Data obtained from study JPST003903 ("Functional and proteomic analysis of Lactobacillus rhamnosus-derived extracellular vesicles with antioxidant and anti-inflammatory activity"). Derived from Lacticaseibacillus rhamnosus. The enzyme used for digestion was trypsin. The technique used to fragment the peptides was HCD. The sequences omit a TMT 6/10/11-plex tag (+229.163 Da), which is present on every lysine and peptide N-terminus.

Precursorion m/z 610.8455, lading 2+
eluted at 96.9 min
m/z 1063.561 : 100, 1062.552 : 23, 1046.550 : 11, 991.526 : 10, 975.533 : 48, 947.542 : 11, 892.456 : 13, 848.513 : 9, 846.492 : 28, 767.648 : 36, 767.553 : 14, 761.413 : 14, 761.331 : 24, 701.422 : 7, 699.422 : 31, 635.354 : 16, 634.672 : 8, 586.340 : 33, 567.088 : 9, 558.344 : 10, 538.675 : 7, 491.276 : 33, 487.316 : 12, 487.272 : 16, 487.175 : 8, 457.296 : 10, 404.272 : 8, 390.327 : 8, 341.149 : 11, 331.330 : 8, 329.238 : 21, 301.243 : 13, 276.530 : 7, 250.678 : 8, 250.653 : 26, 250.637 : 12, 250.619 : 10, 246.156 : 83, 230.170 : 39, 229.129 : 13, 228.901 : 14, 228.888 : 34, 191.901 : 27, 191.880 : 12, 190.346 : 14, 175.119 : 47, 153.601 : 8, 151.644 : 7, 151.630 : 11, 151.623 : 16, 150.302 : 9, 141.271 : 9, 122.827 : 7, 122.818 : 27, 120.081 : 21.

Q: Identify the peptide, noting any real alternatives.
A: VQEIFEAR
Posterior probability: 0.99
Close rivals: nothing close

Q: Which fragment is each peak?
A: 120.081: imm F, 175.119: y1, 229.129: y2-17, 230.170: intact tag, 246.156: y2, 301.243: a1, 329.238: b1, 457.296: b2, 558.344: a3, 586.340: b3, 635.354: y5, 699.422: b4, 846.492: b5, 892.456: y7, 947.542: a6, 975.533: b6

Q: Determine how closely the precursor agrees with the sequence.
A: The calculated m/z equals 610.8455; accordingly, the error equals +0.1 ppm.

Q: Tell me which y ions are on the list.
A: y1, y2, y5 and y7.

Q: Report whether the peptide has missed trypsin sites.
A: Count: 0.